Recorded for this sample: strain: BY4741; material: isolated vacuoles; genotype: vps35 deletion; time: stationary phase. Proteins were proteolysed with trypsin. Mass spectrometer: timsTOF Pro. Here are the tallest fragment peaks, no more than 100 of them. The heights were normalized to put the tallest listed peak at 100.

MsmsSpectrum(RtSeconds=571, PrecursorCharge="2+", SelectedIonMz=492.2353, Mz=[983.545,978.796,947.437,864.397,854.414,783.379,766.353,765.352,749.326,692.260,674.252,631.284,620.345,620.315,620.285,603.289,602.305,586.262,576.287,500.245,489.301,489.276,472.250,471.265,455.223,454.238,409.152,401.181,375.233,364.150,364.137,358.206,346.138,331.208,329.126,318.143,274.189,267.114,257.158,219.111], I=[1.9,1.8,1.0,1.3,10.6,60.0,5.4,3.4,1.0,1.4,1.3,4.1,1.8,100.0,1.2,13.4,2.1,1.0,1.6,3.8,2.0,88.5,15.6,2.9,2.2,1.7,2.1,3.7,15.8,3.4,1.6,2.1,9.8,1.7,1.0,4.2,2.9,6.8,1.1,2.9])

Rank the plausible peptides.
EAYMNTVR
ID confidence: near certain

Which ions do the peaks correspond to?
257.158 -> y2-NH3, 274.189 -> y2, 346.138 -> b3-H2O, 358.206 -> y3-NH3, 364.150 -> b3, 375.233 -> y3, 409.152 -> int YMN, 471.265 -> y4-H2O, 472.250 -> y4-NH3, 489.276 -> y4, 602.305 -> y5-H2O, 603.289 -> y5-NH3, 620.315 -> y5, 766.353 -> y6-NH3, 783.379 -> y6, 854.414 -> y7

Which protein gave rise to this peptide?
Endopolyphosphatase (PPN1, Q04119), residues 429 to 436.